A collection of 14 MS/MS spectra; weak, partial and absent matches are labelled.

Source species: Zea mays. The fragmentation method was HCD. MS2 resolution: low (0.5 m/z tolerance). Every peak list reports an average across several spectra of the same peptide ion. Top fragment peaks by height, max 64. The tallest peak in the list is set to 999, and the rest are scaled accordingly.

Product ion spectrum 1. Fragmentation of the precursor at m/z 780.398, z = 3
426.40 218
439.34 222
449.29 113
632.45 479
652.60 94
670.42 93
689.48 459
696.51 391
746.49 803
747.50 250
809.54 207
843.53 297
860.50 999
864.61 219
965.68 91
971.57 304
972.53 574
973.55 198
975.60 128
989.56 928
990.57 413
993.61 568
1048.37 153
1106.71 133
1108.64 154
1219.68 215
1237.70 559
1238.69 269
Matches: {"EDPSLKPILDEIENGGPSAMVK": "90%"}
Explained peaks:
426.40 218 ?
439.34 222 ?
449.29 113 ?
632.45 479 y6
652.60 94 ?
670.42 93 b6
689.48 459 y7
696.51 391 ?
746.49 803 y8
747.50 250 y8+i
809.54 207 ?
843.53 297 y9-17
860.50 999 y9
864.61 219 ?
965.68 91 a9
971.57 304 y10-18
972.53 574 y10-17
973.55 198 y10-17+i
975.60 128 b9-18
989.56 928 y10
990.57 413 y10+i
993.61 568 b9
1048.37 153 y20^2
1106.71 133 ?
1108.64 154 b10
1219.68 215 b11-18
1237.70 559 b11
1238.69 269 b11+i

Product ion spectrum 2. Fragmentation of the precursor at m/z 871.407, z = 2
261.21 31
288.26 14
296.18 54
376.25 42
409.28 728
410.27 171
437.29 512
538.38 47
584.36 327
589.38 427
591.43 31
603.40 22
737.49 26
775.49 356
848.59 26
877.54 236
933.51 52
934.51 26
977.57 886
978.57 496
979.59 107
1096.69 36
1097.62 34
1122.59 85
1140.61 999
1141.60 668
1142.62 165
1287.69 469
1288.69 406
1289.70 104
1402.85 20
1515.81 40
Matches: {"EPDLFYTTWSPTER": "90%"}
Explained peaks:
261.21 31 ?
288.26 14 ?
296.18 54 ?
376.25 42 ?
409.28 728 ?
410.27 171 ?
437.29 512 b4-18
538.38 47 ?
584.36 327 b5-18
589.38 427 y5
591.43 31 ?
603.40 22 ?
737.49 26 a6
775.49 356 y6
848.59 26 b7-18
877.54 236 ?
933.51 52 ?
934.51 26 ?
977.57 886 y8
978.57 496 y8+i
979.59 107 ?
1096.69 36 ?
1097.62 34 ?
1122.59 85 y9-18
1140.61 999 y9
1141.60 668 y9+i
1142.62 165 ?
1287.69 469 y10
1288.69 406 y10+i
1289.70 104 ?
1402.85 20 ?
1515.81 40 y12

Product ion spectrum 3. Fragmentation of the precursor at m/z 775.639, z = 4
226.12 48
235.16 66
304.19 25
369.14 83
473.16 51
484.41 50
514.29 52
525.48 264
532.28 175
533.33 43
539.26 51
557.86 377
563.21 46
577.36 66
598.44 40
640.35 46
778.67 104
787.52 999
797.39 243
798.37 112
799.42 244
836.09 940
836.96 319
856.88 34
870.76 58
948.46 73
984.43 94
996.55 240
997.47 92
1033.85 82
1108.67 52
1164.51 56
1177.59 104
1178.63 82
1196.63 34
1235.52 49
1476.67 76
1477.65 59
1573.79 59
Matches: {"APTVYPIGPVISFSPPPTNTEHPHEC[+57.0215]VR": "90%"}
Explained peaks:
226.12 48 ?
235.16 66 ?
304.19 25 ?
369.14 83 b4
473.16 51 ?
484.41 50 ?
514.29 52 b5-18
525.48 264 ?
532.28 175 b5
533.33 43 b5+i
539.26 51 ?
557.86 377 y14^3
563.21 46 y4
577.36 66 ?
598.44 40 b12^2
640.35 46 ?
778.67 104 ?
787.52 999 y13^2
797.39 243 y6
798.37 112 y6+i
799.42 244 b8
836.09 940 y14^2
836.96 319 ?
856.88 34 y23^3
870.76 58 ?
948.46 73 ?
984.43 94 ?
996.55 240 y17^2
997.47 92 ?
1033.85 82 ?
1108.67 52 b11
1164.51 56 y9
1177.59 104 b12-18
1178.63 82 b12-18+i
1196.63 34 ?
1235.52 49 ?
1476.67 76 y12
1477.65 59 y12+i
1573.79 59 y13

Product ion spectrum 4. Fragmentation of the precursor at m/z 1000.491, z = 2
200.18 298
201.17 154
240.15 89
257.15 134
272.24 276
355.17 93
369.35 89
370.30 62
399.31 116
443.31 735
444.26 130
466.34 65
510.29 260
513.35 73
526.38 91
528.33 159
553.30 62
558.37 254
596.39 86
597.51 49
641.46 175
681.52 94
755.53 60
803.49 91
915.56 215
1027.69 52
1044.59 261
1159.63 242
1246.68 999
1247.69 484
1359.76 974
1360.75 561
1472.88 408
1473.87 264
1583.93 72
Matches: {"EAAQQIISDELMLDGNPR": "99%"}
Explained peaks:
200.18 298 ?
201.17 154 b2
240.15 89 ?
257.15 134 ?
272.24 276 b3 or y2
355.17 93 ?
369.35 89 y3-17
370.30 62 ?
399.31 116 ?
443.31 735 y4
444.26 130 y4+i
466.34 65 ?
510.29 260 b5-18
513.35 73 ?
526.38 91 ?
528.33 159 b5
553.30 62 ?
558.37 254 y5
596.39 86 ?
597.51 49 ?
641.46 175 b6
681.52 94 ?
755.53 60 ?
803.49 91 ?
915.56 215 y8
1027.69 52 y9-17
1044.59 261 y9
1159.63 242 y10
1246.68 999 y11
1247.69 484 y11+i
1359.76 974 y12
1360.75 561 y12+i
1472.88 408 y13
1473.87 264 y13+i
1583.93 72 y14-17

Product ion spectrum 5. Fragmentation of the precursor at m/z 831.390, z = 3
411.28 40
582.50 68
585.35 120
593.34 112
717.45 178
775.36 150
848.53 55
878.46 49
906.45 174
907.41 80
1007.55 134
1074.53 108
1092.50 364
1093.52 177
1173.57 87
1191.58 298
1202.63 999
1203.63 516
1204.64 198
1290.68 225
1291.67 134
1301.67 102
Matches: {"EAPHDGADMPAVVPVC[+57.0215]EVAAGGSQK": "60%"}
Explained peaks:
411.28 40 ?
582.50 68 ?
585.35 120 ?
593.34 112 ?
717.45 178 y8
775.36 150 b8-18
848.53 55 ?
878.46 49 ?
906.45 174 b9-18
907.41 80 b9-18+i
1007.55 134 ?
1074.53 108 b11-18
1092.50 364 b11
1093.52 177 b11+i
1173.57 87 ?
1191.58 298 b12
1202.63 999 y12
1203.63 516 y12+i
1204.64 198 ?
1290.68 225 b13
1291.67 134 b13+i
1301.67 102 y13

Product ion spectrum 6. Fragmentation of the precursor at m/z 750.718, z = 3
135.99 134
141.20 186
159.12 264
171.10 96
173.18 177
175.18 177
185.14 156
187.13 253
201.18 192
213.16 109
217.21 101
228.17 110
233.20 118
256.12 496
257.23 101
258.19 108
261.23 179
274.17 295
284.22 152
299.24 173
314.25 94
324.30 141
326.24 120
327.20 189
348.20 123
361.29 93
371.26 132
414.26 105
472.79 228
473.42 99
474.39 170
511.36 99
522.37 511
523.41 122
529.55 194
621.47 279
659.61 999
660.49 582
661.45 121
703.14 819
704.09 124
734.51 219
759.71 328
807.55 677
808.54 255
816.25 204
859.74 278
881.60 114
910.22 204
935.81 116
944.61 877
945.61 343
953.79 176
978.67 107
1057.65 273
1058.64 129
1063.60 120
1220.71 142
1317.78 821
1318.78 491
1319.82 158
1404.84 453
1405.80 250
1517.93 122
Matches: {"ADSASTSLLSPYLHFGELSVR": "98%"}
Explained peaks:
135.99 134 ?
141.20 186 ?
159.12 264 a2
171.10 96 ?
173.18 177 ?
175.18 177 y1
185.14 156 ?
187.13 253 b2
201.18 192 ?
213.16 109 ?
217.21 101 ?
228.17 110 ?
233.20 118 ?
256.12 496 b3-18 or y2-18
257.23 101 ?
258.19 108 ?
261.23 179 ?
274.17 295 b3 or y2
284.22 152 ?
299.24 173 ?
314.25 94 ?
324.30 141 ?
326.24 120 ?
327.20 189 b4-18
348.20 123 ?
361.29 93 y3
371.26 132 ?
414.26 105 b5-18
472.79 228 y8^2
473.42 99 ?
474.39 170 y4
511.36 99 ?
522.37 511 ?
523.41 122 ?
529.55 194 y9^2
621.47 279 ?
659.61 999 y11^2
660.49 582 y6
661.45 121 y6+i
703.14 819 y12^2
704.09 124 ?
734.51 219 ?
759.71 328 y13^2
807.55 677 y7
808.54 255 y7+i
816.25 204 y14^2
859.74 278 y15^2
881.60 114 ?
910.22 204 y16^2
935.81 116 ?
944.61 877 y8
945.61 343 ?
953.79 176 y17^2
978.67 107 ?
1057.65 273 y9
1058.64 129 y9+i
1063.60 120 ?
1220.71 142 y10
1317.78 821 y11
1318.78 491 y11+i
1319.82 158 ?
1404.84 453 y12
1405.80 250 y12+i
1517.93 122 y13

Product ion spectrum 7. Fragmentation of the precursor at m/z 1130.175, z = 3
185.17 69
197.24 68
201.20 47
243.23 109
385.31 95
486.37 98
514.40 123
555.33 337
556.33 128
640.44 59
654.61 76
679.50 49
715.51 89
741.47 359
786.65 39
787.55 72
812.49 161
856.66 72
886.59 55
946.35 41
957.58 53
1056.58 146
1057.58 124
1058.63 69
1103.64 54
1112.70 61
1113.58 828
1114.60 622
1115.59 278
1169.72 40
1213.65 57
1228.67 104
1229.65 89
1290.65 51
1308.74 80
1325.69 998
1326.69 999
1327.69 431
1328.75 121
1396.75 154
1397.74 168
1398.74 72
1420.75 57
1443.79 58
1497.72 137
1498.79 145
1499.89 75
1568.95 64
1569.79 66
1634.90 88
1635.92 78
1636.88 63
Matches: {"ELAAFFGQTSHETTGGWATAPDGPFAWGYC[+57.0215]R": "99%"}
Explained peaks:
185.17 69 ?
197.24 68 ?
201.20 47 ?
243.23 109 b2
385.31 95 b4
486.37 98 ?
514.40 123 b5-18
555.33 337 y4
556.33 128 y4+i
640.44 59 ?
654.61 76 ?
679.50 49 b6
715.51 89 ?
741.47 359 y5
786.65 39 ?
787.55 72 ?
812.49 161 y6
856.66 72 ?
886.59 55 ?
946.35 41 ?
957.58 53 ?
1056.58 146 y8
1057.58 124 y8+i
1058.63 69 ?
1103.64 54 ?
1112.70 61 ?
1113.58 828 y9
1114.60 622 y9+i
1115.59 278 ?
1169.72 40 ?
1213.65 57 ?
1228.67 104 y10
1229.65 89 y10+i
1290.65 51 a12
1308.74 80 y11-17
1325.69 998 y11
1326.69 999 y24^2
1327.69 431 ?
1328.75 121 ?
1396.75 154 y12
1397.74 168 y12+i
1398.74 72 ?
1420.75 57 ?
1443.79 58 ?
1497.72 137 y13
1498.79 145 y13+i
1499.89 75 ?
1568.95 64 y14
1569.79 66 y14+i
1634.90 88 b16
1635.92 78 b16+i
1636.88 63 ?

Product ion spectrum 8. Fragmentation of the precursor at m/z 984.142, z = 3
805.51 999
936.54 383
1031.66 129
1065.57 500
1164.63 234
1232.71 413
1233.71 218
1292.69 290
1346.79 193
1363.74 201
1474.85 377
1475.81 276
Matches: {"DLSQADFGRLEIELAEVEMPGLMAC[+57.0215]R": "60%"}
Explained peaks:
805.51 999 ?
936.54 383 ?
1031.66 129 ?
1065.57 500 ?
1164.63 234 ?
1232.71 413 b11
1233.71 218 b11+i
1292.69 290 y11
1346.79 193 y12-17
1363.74 201 y12
1474.85 377 b13
1475.81 276 b13+i

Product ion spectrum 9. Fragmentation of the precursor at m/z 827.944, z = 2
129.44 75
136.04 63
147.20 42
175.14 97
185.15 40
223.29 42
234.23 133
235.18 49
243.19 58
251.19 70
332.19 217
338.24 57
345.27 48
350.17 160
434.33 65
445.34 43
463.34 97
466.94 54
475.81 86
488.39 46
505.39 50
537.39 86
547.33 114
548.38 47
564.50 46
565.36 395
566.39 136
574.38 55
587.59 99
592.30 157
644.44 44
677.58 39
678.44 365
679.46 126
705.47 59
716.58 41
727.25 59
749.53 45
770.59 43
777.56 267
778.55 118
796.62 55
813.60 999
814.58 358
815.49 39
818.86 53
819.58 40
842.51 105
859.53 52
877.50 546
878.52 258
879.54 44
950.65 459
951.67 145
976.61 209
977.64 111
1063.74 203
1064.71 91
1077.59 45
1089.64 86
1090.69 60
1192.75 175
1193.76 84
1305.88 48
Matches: {"DSFLELHPEVSLLR": "99%"}
Explained peaks:
129.44 75 ?
136.04 63 ?
147.20 42 ?
175.14 97 a2 or y1
185.15 40 b2-18
223.29 42 ?
234.23 133 ?
235.18 49 ?
243.19 58 ?
251.19 70 ?
332.19 217 b3-18
338.24 57 ?
345.27 48 ?
350.17 160 b3
434.33 65 ?
445.34 43 b4-18
463.34 97 b4
466.94 54 ?
475.81 86 y8^2
488.39 46 y4
505.39 50 ?
537.39 86 ?
547.33 114 ?
548.38 47 ?
564.50 46 a5
565.36 395 ?
566.39 136 ?
574.38 55 b5-18
587.59 99 y5
592.30 157 b5
644.44 44 y11-18^2
677.58 39 a6
678.44 365 ?
679.46 126 ?
705.47 59 b6
716.58 41 y6
727.25 59 y12^2
749.53 45 ?
770.59 43 y13^2
777.56 267 ?
778.55 118 ?
796.62 55 y7-17
813.60 999 y7
814.58 358 y7+i
815.49 39 ?
818.86 53 ?
819.58 40 ?
842.51 105 b7
859.53 52 ?
877.50 546 ?
878.52 258 ?
879.54 44 ?
950.65 459 y8
951.67 145 y8+i
976.61 209 ?
977.64 111 ?
1063.74 203 y9
1064.71 91 y9+i
1077.59 45 ?
1089.64 86 ?
1090.69 60 ?
1192.75 175 y10
1193.76 84 y10+i
1305.88 48 y11

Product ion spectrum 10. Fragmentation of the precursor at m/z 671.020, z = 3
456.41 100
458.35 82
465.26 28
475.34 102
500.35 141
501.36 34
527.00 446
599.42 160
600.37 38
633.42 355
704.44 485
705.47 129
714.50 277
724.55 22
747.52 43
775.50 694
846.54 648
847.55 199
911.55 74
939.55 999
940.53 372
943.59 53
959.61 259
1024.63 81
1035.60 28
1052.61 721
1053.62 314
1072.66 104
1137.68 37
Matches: {"DRVEVNPELLAAASAQAEK": "99%"}
Explained peaks:
456.41 100 ?
458.35 82 y4-17
465.26 28 ?
475.34 102 y4
500.35 141 b4
501.36 34 b4+i
527.00 446 b9^2
599.42 160 b5
600.37 38 b5+i
633.42 355 y6
704.44 485 y7
705.47 129 y7+i
714.50 277 ?
724.55 22 b14-18^2
747.52 43 y15-18^2
775.50 694 y8
846.54 648 y9
847.55 199 y9+i
911.55 74 a8
939.55 999 b8
940.53 372 b8+i
943.59 53 ?
959.61 259 y10
1024.63 81 a9
1035.60 28 b9-17
1052.61 721 b9
1053.62 314 b9+i
1072.66 104 y11
1137.68 37 a10

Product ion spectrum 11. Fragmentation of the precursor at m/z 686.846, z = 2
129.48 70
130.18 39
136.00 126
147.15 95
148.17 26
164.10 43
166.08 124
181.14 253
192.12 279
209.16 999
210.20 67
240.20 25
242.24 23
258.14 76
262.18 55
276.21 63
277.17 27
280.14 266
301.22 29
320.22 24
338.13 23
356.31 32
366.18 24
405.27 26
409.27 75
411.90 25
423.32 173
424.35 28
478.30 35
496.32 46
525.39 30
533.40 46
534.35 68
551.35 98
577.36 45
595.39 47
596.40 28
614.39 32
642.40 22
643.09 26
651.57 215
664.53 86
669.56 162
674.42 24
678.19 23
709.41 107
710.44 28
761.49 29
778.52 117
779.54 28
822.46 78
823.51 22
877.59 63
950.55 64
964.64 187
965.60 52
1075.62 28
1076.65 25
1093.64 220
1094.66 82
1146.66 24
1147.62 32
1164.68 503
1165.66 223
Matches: {"AHAESVNLQFEK": "99%"}
Explained peaks:
129.48 70 ?
130.18 39 y1-17
136.00 126 ?
147.15 95 y1
148.17 26 ?
164.10 43 ?
166.08 124 ?
181.14 253 a2
192.12 279 b2-17
209.16 999 b2
210.20 67 ?
240.20 25 ?
242.24 23 ?
258.14 76 y2-18
262.18 55 b3-18
276.21 63 y2
277.17 27 ?
280.14 266 b3
301.22 29 ?
320.22 24 ?
338.13 23 ?
356.31 32 ?
366.18 24 ?
405.27 26 y3-18
409.27 75 b4
411.90 25 ?
423.32 173 y3
424.35 28 y3+i
478.30 35 b5-18
496.32 46 b5
525.39 30 ?
533.40 46 y4-18
534.35 68 y4-17
551.35 98 y4
577.36 45 b6-18
595.39 47 b6
596.40 28 ?
614.39 32 ?
642.40 22 ?
643.09 26 ?
651.57 215 y11^2
664.53 86 y5
669.56 162 ?
674.42 24 ?
678.19 23 ?
709.41 107 b7
710.44 28 b7+i
761.49 29 y6-17
778.52 117 y6
779.54 28 y6+i
822.46 78 b8
823.51 22 b8+i
877.59 63 y7
950.55 64 b9
964.64 187 y8
965.60 52 y8+i
1075.62 28 y9-18
1076.65 25 ?
1093.64 220 y9
1094.66 82 y9+i
1146.66 24 y10-18
1147.62 32 y10-17
1164.68 503 y10
1165.66 223 y10+i

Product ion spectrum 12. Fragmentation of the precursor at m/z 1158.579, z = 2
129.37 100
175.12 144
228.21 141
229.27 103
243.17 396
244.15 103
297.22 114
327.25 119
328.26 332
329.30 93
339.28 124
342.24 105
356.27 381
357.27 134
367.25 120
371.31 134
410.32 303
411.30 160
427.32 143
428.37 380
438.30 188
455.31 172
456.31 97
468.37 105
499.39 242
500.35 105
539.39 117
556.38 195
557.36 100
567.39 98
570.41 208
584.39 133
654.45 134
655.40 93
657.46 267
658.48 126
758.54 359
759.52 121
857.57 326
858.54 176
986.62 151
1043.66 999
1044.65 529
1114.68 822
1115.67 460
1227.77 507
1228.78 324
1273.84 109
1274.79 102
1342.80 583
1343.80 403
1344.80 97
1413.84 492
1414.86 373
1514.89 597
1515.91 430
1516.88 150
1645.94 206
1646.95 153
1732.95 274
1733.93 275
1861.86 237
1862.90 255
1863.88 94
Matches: {"AGNLVESMTADLAGEVTSAAGPVR": "99%"}
Explained peaks:
129.37 100 ?
175.12 144 y1
228.21 141 ?
229.27 103 ?
243.17 396 b3
244.15 103 ?
297.22 114 ?
327.25 119 ?
328.26 332 a4
329.30 93 ?
339.28 124 b4-17
342.24 105 ?
356.27 381 b4
357.27 134 b4+i
367.25 120 ?
371.31 134 y3
410.32 303 y4-18
411.30 160 ?
427.32 143 a5
428.37 380 y4
438.30 188 b5-17
455.31 172 b5
456.31 97 ?
468.37 105 ?
499.39 242 y5
500.35 105 y5+i
539.39 117 ?
556.38 195 a6
557.36 100 ?
567.39 98 b6-17
570.41 208 y6
584.39 133 b6
654.45 134 b7-17
655.40 93 ?
657.46 267 y7
658.48 126 y7+i
758.54 359 y8
759.52 121 y8+i
857.57 326 y9
858.54 176 y9+i
986.62 151 y10
1043.66 999 y11
1044.65 529 y11+i
1114.68 822 y12
1115.67 460 y12+i
1227.77 507 y13
1228.78 324 y13+i
1273.84 109 b13
1274.79 102 b13+i
1342.80 583 y14
1343.80 403 y14+i
1344.80 97 ?
1413.84 492 y15
1414.86 373 y15+i
1514.89 597 y16
1515.91 430 y16+i
1516.88 150 ?
1645.94 206 y17
1646.95 153 y17+i
1732.95 274 y18
1733.93 275 y18+i
1861.86 237 y19
1862.90 255 y19+i
1863.88 94 ?

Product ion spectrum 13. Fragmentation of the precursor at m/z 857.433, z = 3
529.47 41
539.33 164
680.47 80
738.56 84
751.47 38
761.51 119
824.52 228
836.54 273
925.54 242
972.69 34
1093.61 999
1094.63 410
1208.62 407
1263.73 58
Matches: {"EHVAGVSVGLVSQVDPATGDISNYR": "90%"}
Explained peaks:
529.47 41 ?
539.33 164 y4
680.47 80 b7
738.56 84 ?
751.47 38 a8
761.51 119 b8-18
824.52 228 y7
836.54 273 b9
925.54 242 y8
972.69 34 ?
1093.61 999 y10
1094.63 410 y10+i
1208.62 407 y11
1263.73 58 b13

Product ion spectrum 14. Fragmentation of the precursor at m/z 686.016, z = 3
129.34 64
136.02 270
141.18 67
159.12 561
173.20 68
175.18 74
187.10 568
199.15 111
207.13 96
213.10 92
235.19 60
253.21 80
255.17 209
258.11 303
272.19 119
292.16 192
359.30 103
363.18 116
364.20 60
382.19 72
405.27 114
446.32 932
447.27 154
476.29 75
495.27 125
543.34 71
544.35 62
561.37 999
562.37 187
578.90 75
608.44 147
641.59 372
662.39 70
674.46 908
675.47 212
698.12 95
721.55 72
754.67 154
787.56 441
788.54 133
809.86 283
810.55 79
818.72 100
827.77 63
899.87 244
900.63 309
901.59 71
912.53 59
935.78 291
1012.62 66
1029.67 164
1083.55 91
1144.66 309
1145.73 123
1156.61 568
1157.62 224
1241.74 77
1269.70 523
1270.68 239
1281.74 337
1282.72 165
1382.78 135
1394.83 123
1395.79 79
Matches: {"DAAYQIIHDELLLDSSPR": "99%"}
Explained peaks:
129.34 64 ?
136.02 270 immonium Y
141.18 67 ?
159.12 561 a2
173.20 68 ?
175.18 74 y1
187.10 568 b2
199.15 111 ?
207.13 96 ?
213.10 92 ?
235.19 60 ?
253.21 80 ?
255.17 209 y2-17
258.11 303 b3
272.19 119 y2
292.16 192 ?
359.30 103 y3
363.18 116 ?
364.20 60 ?
382.19 72 ?
405.27 114 ?
446.32 932 y4
447.27 154 y4+i
476.29 75 ?
495.27 125 ?
543.34 71 y5-18
544.35 62 ?
561.37 999 y5
562.37 187 y5+i
578.90 75 b10^2
608.44 147 ?
641.59 372 y11^2
662.39 70 b6
674.46 908 y6
675.47 212 y6+i
698.12 95 y12^2
721.55 72 ?
754.67 154 y13^2
787.56 441 y7
788.54 133 y7+i
809.86 283 ?
810.55 79 ?
818.72 100 y14^2
827.77 63 ?
899.87 244 y15^2
900.63 309 y8
901.59 71 y8+i
912.53 59 b8
935.78 291 y16^2
1012.62 66 y9-17
1029.67 164 y9
1083.55 91 ?
1144.66 309 y10
1145.73 123 y10+i
1156.61 568 b10
1157.62 224 b10+i
1241.74 77 a11
1269.70 523 b11
1270.68 239 b11+i
1281.74 337 y11
1282.72 165 y11+i
1382.78 135 b12
1394.83 123 y12
1395.79 79 y12+i